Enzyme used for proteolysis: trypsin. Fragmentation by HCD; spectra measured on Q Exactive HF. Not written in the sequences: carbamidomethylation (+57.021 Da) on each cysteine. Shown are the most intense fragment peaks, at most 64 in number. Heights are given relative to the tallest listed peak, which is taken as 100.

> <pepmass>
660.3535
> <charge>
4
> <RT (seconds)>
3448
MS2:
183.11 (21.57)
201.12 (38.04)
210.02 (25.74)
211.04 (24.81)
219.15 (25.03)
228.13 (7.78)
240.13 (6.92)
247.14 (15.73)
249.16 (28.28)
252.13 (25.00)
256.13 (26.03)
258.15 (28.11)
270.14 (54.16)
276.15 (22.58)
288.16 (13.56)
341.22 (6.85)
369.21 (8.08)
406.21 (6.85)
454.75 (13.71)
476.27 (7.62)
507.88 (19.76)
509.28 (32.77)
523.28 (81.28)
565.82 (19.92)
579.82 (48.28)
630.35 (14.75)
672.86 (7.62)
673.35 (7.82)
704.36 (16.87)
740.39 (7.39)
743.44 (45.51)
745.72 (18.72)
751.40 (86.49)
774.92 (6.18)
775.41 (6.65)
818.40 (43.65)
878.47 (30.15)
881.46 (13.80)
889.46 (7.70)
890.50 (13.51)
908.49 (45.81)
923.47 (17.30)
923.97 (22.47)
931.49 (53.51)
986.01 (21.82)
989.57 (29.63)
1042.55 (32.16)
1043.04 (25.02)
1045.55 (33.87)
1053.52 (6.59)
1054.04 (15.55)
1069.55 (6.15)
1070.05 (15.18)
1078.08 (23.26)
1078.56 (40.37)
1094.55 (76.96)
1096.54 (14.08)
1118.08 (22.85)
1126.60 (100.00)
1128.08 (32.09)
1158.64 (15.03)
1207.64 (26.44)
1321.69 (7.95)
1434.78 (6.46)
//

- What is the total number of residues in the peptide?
  23 residues.

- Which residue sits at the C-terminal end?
  K = lysine.

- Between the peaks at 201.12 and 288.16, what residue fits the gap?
  Delta = 87.04; match: serine (S) (residue mass 87.03).

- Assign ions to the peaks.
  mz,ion
276.15,y2
476.27,y4
704.36,y6
818.40,y7
931.49,y8
1094.55,y9
1207.64,y10
672.86,y11++
986.01,y16++
1042.55,y17++
1078.08,y18++
1126.60,y19++
751.40,y19+++
201.12,b2
288.16,b3
258.15,y2-H2O
1069.55,y18-NH3++
1118.08,y19-NH3++
183.11,b2-H2O
270.14,b3-H2O
369.21,b4-H2O
878.47,b9-H2O
228.13,internal IN
673.35,y11++ isotope
1070.05,y18-NH3++ isotope

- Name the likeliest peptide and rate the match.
  1. ISSVPAINNRLEHLYLNNNSIEK (prob. 0.99)

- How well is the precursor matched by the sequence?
  Computed m/z 660.3541, giving -1.0 ppm error.

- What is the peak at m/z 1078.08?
  m/z 1078.08, ion y18++, the last 18 residues (AINNRLEHLYLNNNSIEK), charge 2+.

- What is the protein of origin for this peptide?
  Prolargin (PRELP, P51888), residues 303 to 325.